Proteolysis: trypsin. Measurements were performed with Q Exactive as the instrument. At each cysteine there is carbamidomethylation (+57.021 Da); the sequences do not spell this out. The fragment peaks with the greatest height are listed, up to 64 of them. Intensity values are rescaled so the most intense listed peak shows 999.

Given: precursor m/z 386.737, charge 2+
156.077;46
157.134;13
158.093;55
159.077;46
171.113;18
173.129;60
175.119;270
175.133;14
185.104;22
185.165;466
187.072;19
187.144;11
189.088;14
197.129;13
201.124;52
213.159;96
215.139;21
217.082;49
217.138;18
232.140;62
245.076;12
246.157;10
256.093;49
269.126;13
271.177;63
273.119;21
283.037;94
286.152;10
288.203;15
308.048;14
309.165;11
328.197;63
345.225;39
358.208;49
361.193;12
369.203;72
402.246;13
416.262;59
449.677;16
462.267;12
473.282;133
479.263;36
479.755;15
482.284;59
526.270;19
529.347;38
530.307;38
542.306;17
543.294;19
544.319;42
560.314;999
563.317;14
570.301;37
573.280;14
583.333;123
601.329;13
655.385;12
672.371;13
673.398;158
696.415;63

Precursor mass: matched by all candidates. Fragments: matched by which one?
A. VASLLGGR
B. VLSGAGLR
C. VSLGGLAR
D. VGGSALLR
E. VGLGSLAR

VLSGAGLR (B). b and y ions matched to peaks: 5 for A, 8 for B, 5 for C, 3 for D and 3 for E.

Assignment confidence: 99%
Ions assigned: 175.119 = y1, 288.203 = y2, 345.225 = y3, 416.262 = y4, 473.282 = y5, 560.314 = y6, 673.398 = y7, 213.159 = b2, 158.093 = y1-17, 271.177 = y2-17, 328.197 = y3-17, 542.306 = y6-18, 655.385 = y7-18, 185.165 = a2, 171.113 = internal-GL, 173.129 = internal-LS-28, 201.124 = internal-LS, 273.119 = internal-SGAG